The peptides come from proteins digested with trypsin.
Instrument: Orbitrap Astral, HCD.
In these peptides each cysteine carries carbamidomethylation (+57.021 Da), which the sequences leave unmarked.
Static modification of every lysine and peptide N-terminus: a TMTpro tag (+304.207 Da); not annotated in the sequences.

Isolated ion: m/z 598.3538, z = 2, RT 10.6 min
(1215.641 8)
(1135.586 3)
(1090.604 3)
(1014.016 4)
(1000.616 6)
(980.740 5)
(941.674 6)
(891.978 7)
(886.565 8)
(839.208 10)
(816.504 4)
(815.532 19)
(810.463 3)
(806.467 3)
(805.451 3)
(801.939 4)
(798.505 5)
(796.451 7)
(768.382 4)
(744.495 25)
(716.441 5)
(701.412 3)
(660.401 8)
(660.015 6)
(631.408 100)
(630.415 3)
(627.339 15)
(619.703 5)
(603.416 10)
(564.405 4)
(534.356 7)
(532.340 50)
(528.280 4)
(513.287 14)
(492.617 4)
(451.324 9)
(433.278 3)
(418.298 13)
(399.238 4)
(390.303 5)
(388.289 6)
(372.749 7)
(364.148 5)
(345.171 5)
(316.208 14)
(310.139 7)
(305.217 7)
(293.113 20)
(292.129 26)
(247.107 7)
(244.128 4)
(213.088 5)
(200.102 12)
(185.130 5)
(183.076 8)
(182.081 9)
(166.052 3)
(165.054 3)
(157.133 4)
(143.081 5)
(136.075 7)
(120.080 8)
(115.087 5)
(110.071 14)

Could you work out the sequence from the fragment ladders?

Precursor m/z 598.3538, charge 2+, neutral mass 1194.693 Da.

b series (read from the N-terminus; start 1.007, a proton):
b1 418.298: +417.291 = L/I with the terminal +304.21
b2 532.340: +114.042 = N
b3 631.408: +99.068 = V
b4 744.495: +113.087 = L/I
b5 815.532: +71.037 = A
b6 886.565: +71.033 = A
Difference between MH+ less water and the last b ion: 291.12 = a gap that fits Q + Y (order open)

Combined: LNVLAA[291.12 Da]. These steps give only the mass of each gap. Each L may be isoleucine.

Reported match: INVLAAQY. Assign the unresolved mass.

QY weighs 291.122, for the gap of 291.12.
Total: 1194.693 Da calculated, 1194.693 Da from the precursor.

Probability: 99%
Marked peaks: 115.087 (int(AA-CO)), 136.075 (immonium Y), 143.081 (int(AA)), 157.133 (int(LA-CO)), 182.081 (y1), 185.130 (int(LA)), 200.102 (int(AQ)), 292.129 (y2-H2O), 293.113 (y2-NH3), 305.217 (whole tag), 310.139 (y2), 364.148 (y3-NH3), 390.303 (a1), 418.298 (b1), 532.340 (b2), 603.416 (a3), 631.408 (b3), 744.495 (b4), 798.505 (b5-NH3), 815.532 (b5), 886.565 (b6)